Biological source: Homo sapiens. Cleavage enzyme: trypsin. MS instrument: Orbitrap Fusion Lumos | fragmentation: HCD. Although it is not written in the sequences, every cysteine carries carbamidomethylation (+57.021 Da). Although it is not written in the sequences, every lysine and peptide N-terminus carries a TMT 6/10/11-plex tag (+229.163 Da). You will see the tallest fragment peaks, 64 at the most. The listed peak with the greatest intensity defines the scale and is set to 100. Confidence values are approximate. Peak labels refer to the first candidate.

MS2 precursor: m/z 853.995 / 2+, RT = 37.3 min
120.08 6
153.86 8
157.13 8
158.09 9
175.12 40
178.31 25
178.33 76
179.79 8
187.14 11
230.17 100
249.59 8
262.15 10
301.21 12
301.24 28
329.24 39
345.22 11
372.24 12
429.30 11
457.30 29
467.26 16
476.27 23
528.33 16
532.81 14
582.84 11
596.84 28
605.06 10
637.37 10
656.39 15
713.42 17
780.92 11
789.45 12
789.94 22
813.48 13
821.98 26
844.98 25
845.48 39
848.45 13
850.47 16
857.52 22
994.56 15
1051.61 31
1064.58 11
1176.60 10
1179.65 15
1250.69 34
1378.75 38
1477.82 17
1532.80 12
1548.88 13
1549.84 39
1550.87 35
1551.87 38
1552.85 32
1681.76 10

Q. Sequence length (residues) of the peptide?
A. Peptide length = 14 residues.

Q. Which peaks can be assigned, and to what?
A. 175.12 [y1], 345.22 [y3], 857.52 [y8], 994.56 [y9], 1051.61 [y10], 1179.65 [y11], 1250.69 [y12], 1378.75 [y13], 329.24 [b1], 457.30 [b2], 528.33 [b3], 656.39 [b4], 713.42 [b5], 850.47 [b6], 476.27 [b7++], 532.81 [b8++], 596.84 [b9++], 158.09 [y1-NH3], 467.26 [b7-H2O++], 637.37 [b10-H2O++], 301.24 [a1], 429.30 [a2], 844.98 [prec-H2O++], 845.48 [prec-NH3++], 230.17 [tag ion]

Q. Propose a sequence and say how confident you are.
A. VQAQGHTLQVAGLR
Confidence: very strong, 99%

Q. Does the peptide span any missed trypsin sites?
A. No missed sites.

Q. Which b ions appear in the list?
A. b1, b2, b3, b4, b5, b6, b7, b8 and b9.